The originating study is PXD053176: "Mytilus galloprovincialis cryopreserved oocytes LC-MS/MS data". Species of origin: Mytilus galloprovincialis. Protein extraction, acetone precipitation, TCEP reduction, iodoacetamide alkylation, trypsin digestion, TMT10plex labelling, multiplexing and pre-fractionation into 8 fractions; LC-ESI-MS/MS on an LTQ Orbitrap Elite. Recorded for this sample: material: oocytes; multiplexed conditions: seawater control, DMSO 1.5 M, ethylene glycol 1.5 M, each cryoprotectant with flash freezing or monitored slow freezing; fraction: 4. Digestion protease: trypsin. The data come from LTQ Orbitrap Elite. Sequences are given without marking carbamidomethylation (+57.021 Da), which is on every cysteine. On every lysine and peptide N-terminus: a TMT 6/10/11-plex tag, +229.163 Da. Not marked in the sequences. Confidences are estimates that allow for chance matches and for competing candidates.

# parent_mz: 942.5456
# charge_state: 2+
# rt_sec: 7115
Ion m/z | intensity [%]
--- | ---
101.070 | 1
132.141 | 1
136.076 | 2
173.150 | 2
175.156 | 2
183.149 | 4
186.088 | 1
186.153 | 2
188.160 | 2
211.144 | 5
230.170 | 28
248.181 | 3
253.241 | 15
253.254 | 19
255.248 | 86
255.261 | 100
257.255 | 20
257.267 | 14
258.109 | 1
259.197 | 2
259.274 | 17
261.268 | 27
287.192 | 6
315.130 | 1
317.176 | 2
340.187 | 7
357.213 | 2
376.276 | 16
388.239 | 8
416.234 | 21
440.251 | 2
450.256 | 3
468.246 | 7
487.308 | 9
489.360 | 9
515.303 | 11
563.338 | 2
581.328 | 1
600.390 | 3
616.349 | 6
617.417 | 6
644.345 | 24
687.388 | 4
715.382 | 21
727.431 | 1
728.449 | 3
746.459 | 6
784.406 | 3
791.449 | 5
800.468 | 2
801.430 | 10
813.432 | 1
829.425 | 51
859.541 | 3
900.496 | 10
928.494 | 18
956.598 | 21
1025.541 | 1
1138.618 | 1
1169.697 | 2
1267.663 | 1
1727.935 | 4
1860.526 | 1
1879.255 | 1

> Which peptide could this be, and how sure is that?
GEVEANVPLEQIK (firm, 99%)

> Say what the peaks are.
[(376.276, "y1+"), (489.360, "y2+"), (617.417, "y3+"), (746.459, "y4+"), (859.541, "y5+"), (956.598, "y6+"), (287.192, "b1+"), (416.234, "b2+"), (515.303, "b3+"), (644.345, "b4+"), (715.382, "b5+"), (829.425, "b6+"), (928.494, "b7+"), (1025.541, "b8+"), (1267.663, "b10+"), (600.390, "y3-NH3+"), (728.449, "y4-H2O+"), (259.197, "a1+"), (388.239, "a2+"), (487.308, "a3+"), (616.349, "a4+"), (687.388, "a5+"), (801.430, "a6+"), (900.496, "a7+"), (315.130, "int(EAN)"), (340.187, "int(PLE)"), (468.246, "int(PLEQ)"), (581.328, "int(PLEQI)"), (101.070, "imm. Q"), (230.170, "whole tag")]